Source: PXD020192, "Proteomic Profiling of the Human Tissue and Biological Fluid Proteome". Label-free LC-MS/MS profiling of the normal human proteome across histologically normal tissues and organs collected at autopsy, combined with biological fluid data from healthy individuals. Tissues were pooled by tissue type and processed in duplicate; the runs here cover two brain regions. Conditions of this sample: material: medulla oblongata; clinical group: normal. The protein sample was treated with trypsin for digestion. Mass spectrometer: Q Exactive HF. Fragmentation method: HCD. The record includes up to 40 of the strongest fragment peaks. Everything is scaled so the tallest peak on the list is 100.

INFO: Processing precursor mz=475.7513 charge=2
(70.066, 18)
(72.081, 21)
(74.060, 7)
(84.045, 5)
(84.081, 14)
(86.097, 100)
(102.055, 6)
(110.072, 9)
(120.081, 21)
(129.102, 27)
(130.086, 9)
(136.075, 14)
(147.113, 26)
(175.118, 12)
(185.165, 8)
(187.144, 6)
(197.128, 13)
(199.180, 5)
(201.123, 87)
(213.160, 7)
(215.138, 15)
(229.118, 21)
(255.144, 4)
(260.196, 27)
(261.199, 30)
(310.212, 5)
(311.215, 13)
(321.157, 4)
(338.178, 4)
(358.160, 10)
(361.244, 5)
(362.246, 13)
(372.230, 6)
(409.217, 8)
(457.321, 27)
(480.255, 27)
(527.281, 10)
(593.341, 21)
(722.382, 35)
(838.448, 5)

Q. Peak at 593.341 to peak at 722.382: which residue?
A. The difference is 129.041, which corresponds to glutamate (E), residue mass 129.043.

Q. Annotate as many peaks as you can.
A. 175.118 is y1; 338.178 is y2; 409.217 is y3; 480.255 is y4; 593.341 is y5; 722.382 is y6; 229.118 is b2; 358.160 is b3; 321.157 is y2-NH3; 201.123 is a2; 84.045 is immonium E-H2O; 86.097 is immonium L/I; 102.055 is immonium E; 136.075 is immonium Y

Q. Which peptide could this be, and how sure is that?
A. DIEIAAYR 99%